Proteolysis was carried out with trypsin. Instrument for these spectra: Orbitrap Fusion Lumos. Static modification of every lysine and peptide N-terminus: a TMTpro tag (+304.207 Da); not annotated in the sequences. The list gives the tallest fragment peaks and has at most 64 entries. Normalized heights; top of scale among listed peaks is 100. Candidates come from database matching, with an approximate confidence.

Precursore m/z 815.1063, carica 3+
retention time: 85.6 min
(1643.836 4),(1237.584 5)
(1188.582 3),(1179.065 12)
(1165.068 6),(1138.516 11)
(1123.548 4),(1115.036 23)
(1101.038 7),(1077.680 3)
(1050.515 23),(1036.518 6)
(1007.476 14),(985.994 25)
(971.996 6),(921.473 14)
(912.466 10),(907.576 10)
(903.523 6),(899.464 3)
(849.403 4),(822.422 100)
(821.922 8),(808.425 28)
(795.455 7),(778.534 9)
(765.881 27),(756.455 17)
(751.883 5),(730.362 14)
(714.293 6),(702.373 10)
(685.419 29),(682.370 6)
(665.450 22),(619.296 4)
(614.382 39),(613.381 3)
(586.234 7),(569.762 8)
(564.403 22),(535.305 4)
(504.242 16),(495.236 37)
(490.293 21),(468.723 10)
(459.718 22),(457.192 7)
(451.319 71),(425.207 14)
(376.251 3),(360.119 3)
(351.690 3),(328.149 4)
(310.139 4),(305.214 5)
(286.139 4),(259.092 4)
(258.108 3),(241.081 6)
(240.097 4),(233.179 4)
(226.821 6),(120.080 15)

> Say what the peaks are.
451.319 → y1+
564.403 → y2+
665.450 → y3+
778.534 → y4+
907.576 → y5+
1077.680 → y7+
376.251 → b1+
490.293 → b2+
702.373 → b4+
849.403 → b5+
1007.476 → b7+
1138.516 → b8+
1237.584 → b9+
286.139 → internal-VEG
360.119 → internal-PDM(ox)
305.214 → cleaved tag

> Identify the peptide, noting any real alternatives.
{"ANPDM(ox)SAMVEGIELTLK": "95%"}
Probably mixed in: TEFLFMDRDALPTEEEQFAAYK/4 at m/z 815.67, with b2+ 535.305, y2+ 614.382, b3+ 682.370, y3+ 685.419, y4+ 756.455, b4+ 795.455, y5+ 903.523, b11+ 1643.836